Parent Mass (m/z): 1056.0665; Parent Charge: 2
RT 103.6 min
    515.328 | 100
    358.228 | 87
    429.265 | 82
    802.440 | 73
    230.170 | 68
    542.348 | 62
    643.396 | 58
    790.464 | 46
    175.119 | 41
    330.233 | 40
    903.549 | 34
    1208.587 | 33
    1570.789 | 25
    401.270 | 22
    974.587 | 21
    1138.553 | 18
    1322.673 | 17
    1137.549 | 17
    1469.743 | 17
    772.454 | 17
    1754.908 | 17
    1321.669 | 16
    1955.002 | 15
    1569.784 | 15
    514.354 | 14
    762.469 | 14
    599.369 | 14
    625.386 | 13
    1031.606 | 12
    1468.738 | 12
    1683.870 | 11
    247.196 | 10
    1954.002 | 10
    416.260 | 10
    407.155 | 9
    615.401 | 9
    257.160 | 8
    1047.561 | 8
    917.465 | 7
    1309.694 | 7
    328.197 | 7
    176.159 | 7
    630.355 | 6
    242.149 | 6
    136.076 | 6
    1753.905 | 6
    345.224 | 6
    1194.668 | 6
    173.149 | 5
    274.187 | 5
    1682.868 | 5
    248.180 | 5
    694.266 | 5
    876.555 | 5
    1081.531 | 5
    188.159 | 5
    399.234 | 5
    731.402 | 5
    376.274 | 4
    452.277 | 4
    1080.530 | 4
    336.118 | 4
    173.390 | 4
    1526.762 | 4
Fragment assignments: 515.328 is y5, 358.228 is b1, 429.265 is b2, 802.440 is y8, 230.170 is whole tag, 542.348 is b3, 643.396 is b4, 790.464 is b5, 175.119 is y1, 330.233 is a1, 903.549 is b6, 1208.587 is y12, 1570.789 is y15+i, 401.270 is a2, 974.587 is b7, 1138.553 is y11+i, 1322.673 is y13+i, 1137.549 is y11, 1469.743 is y14+i, 772.454 is b5-H2O, 1321.669 is y13, 1569.784 is y15, 514.354 is a3, 762.469 is a5, 625.386 is b4-H2O, 1031.606 is b8, 1468.738 is y14, 416.260 is y4, 407.155 is internal-AGYD, 615.401 is a4, 257.160 is y2-NH3, 1047.561 is prec-NH3^2, 917.465 is y9, 1309.694 is b10, 328.197 is y3-NH3, 630.355 is y6, 242.149 is internal-IAG, 136.076 is imm(Y), 1753.905 is y17, 345.224 is y3, 1194.668 is b9, 274.187 is y2, 1682.868 is y16, 1081.531 is y10+i, 399.234 is y4-NH3, 731.402 is y7, 1080.530 is y10, 336.118 is internal-GYD
Top candidate: [TMT6plex]-QALTFIAGYDATDVAAVR 99%
PTMs: a TMT 6/10/11-plex tag on the N-terminus | Calculated mass: 2110.1262 Da | Share of listed intensity explained: 90% | Bond coverage: 17 of 17 | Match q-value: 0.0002 | Protein: Piezo-type mechanosensitive ion channel component (Piezo, M9MSG8) | Location: 2227-2244 | Protein's organism: Drosophila melanogaster

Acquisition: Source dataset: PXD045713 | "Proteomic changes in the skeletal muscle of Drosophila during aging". Origin (species): Drosophila melanogaster. Sample conditions: run type: fraction series; strain: w1118; material: thorax (skeletal muscle), male; mixed conditions: age 1 week and 8 weeks; fraction: 2. Protease used: trypsin. For these measurements the instrument was Orbitrap Fusion and fragmentation was done by HCD.